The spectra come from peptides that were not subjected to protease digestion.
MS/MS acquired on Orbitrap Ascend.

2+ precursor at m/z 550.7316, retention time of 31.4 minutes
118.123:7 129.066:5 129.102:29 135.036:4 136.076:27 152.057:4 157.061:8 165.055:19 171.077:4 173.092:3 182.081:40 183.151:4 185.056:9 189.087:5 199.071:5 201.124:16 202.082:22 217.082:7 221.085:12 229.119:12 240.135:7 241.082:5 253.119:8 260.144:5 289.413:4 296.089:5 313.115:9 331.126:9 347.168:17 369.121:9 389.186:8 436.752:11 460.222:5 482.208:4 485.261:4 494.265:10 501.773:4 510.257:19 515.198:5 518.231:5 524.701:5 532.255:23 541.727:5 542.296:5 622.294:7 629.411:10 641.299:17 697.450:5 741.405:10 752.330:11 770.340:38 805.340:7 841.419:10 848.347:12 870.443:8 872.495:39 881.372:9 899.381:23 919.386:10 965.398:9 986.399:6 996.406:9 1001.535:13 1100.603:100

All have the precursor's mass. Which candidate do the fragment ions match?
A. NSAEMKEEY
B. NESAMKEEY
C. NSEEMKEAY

C fits best. Matching the b and y ions to the spectrum gives 5 for A, 5 for B and 10 for C.

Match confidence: near certain
Matched peaks:
  136.08 imm(Y)
  182.08 y1
  185.06 b2-NH3
  202.08 b2
  253.12 y2
  313.12 b3-H2O
  331.13 b3
  389.19 int. EMK
  460.22 int. MKEA
  510.26 y4
  518.23 int. EEMK
  541.73 precursor-H2O^2+
  641.30 y5
  752.33 y6-H2O
  770.34 y6
  848.35 b7
  881.37 y7-H2O
  899.38 y7
  919.39 b8
Apparently also in the isolation window: VENENRVKI/2 at m/z 550.81, with b2 229.12, y5 629.41, b7 841.42, y7 872.50, y8 1001.54